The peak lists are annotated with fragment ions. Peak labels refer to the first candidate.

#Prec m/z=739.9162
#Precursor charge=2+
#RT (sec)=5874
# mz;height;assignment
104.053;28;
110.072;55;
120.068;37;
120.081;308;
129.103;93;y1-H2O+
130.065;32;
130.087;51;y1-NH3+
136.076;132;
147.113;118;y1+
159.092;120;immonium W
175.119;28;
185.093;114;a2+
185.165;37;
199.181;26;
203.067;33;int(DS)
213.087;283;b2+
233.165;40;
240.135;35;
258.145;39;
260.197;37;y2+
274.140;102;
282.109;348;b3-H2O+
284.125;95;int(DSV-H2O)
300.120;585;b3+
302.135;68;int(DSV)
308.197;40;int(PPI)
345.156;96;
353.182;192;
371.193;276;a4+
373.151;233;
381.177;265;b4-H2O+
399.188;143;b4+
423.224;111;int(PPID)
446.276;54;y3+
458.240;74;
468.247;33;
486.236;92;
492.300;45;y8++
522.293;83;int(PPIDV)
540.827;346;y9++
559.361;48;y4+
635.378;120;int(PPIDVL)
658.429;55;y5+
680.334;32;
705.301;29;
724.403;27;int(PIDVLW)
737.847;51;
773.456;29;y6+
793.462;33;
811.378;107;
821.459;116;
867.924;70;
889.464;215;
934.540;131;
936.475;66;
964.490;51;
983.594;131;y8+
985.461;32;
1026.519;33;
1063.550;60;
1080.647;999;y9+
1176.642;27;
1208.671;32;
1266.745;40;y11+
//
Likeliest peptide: PDSVPPIDVLWIK, 0.99
Error: -0.1 ppm | Explained intensity: 64% | Protein: Sulfiredoxin-1 (SRXN1, Q9BYN0) | Location: 73-85 | Protein's organism: Homo sapiens | Precursor neutral mass: 1477.818 Da

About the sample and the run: Sample: Homo sapiens. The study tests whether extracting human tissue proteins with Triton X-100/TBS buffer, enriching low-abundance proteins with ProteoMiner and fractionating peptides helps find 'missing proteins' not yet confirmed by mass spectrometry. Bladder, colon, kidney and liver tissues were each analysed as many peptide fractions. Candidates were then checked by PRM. Recorded for this sample: material: bladder tissue; method: LC-MS/MS, Q Exactive HF. Fragmentation by HCD.